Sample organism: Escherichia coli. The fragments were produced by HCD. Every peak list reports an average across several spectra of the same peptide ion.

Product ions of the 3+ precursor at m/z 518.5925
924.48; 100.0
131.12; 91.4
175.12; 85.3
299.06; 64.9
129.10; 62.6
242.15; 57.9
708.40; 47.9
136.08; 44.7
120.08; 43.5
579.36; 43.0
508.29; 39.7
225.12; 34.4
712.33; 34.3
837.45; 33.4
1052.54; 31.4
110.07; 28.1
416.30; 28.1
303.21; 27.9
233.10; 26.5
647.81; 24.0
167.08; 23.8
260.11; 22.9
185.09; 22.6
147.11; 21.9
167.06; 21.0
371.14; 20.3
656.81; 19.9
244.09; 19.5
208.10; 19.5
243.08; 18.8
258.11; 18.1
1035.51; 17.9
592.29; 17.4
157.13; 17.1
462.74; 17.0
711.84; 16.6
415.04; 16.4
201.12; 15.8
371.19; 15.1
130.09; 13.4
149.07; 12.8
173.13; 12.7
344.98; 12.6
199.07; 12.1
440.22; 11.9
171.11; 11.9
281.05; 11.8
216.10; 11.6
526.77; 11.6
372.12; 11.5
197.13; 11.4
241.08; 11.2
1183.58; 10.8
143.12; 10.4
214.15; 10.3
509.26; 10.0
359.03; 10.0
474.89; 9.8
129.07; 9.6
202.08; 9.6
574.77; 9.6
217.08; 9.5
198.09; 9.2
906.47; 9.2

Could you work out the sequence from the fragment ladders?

Charge 3+ and m/z 518.5925 put the neutral mass of the precursor at 1552.756 Da.

y series from the C-terminal end, starting value H2O + H+ (19.018):
y1 175.12: +156.10 = R
y2 303.21: +128.09 = K
y3 416.30: +113.09 = L/I
y4 579.36: +163.06 = Y
y5 708.40: +129.04 = E
y6 837.45: +129.05 = E
y7 924.48: +87.03 = S
y8 1052.54: +128.06 = Q
y9 1183.58: +131.04 = M
Final y -> MH+: 370.18 = an open gap

Stepping through the b ions from the N-terminus, beginning from a proton (1.007):
b2 242.15: +241.14 = a gap that fits L/I + Q (order open)
b3 371.19: +129.04 = E

These steps get as far as <gap 241.14>EMQSEEYLKR, leaving the gaps open. Each L may be isoleucine.

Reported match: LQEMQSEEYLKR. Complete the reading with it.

The gap of 241.14 is LQ, calculated 241.143.
The peptide's calculated mass is 1552.756 Da.

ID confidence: 99%
Peak assignments: {"y(1)": 175.12, "y(2)": 303.21, "y(3)": 416.30, "y(4)": 579.36, "y(5)": 708.40, "y(6)": 837.45, "y(7)": 924.48, "y(7)(2+)": 462.74, "y(8)": 1052.54, "y(8)(2+)": 526.77, "y(9)": 1183.58, "y(9)(2+)": 592.29, "y(10)(2+)": 656.81, "b(2)": 242.15, "b(3)": 371.19, "y(7)-H2O": 906.47, "y(8)-NH3": 1035.51, "y(10)-H2O(2+)": 647.81, "y(11)-H2O(2+)": 711.84, "y(11)-NH3(2+)": 712.33, "b(2)-NH3": 225.12, "a(2)": 214.15, "internal QS-H2O": 198.09, "internal SE-H2O": 199.07, "internal QS": 216.10, "internal SE": 217.08, "internal QE": 258.11, "internal MQ": 260.11, "imm Y": 136.08}